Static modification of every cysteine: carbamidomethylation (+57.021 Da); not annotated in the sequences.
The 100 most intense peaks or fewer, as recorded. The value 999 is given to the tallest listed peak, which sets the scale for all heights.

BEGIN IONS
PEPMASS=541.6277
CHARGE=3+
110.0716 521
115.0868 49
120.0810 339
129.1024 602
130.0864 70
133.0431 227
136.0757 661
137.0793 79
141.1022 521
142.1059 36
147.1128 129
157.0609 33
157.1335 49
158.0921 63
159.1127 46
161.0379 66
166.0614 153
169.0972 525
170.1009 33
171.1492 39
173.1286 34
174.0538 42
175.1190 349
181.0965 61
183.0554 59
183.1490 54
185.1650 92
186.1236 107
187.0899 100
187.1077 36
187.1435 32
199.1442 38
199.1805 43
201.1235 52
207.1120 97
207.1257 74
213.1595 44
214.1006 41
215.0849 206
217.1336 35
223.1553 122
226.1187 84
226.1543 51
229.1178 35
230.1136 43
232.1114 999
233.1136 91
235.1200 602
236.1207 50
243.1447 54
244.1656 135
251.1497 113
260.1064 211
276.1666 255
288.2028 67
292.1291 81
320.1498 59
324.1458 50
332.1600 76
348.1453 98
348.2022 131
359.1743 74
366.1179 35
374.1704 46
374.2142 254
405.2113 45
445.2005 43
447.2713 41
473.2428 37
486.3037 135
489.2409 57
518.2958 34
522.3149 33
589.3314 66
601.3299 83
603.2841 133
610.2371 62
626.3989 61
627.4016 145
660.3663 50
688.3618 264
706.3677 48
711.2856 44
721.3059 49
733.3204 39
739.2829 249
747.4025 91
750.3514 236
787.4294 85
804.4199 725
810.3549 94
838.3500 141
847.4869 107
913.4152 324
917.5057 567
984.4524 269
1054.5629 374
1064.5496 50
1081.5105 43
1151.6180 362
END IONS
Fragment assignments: 175.1190 [y1 +R]; 276.1666 [y2 +T]; 405.2113 [y3 +E]; 518.2958 [y4 +I]; 589.3314 [y5 +A]; 660.3663 [y6 +A]; 747.4025 [y7 +S]; 804.4199 [y8 +G]; 917.5057 [y9 +I]; 1054.5629 [y10 +H]; 1151.6180 [y11 +P]; 260.1064 [b2 +CV]; 359.1743 [b3 +V]; 706.3677 [b6 +LPH]; 158.0921 [y1-NH3]; 688.3618 [b6-H2O]; 133.0431 [a1]; 232.1114 [a2]; 230.1136 [internal SAA]; 348.2022 [internal LPH]; 447.2713 [internal VLPH]; 110.0716 [Imm-H]; 233.1136 [a2 iso1]
ID: CVVLPHIGSAAIETR (0.99)
PTMs: only the fixed ones; Theoretical neutral mass: 1621.8610 Da; Mass error: +0.2 ppm; Explained intensity: 38%; Backbone bonds with an ion: 13 of 14

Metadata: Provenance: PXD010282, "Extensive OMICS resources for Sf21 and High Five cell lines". Organisms in this study: Spodoptera frugiperda and Trichoplusia ni. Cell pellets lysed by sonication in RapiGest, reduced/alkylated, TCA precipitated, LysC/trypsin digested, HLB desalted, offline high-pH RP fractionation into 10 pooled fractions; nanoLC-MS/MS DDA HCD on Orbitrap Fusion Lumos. The sample: strain: Sf21; material: cells; extract: tryptic peptides, high pH reversed-phase prefractionated; method: MaxQuant Andromeda peak list, HCD FTMS. The peptides come from proteins digested with trypsin. Fragments with a clear isotope pattern were recalculated as singly charged ions.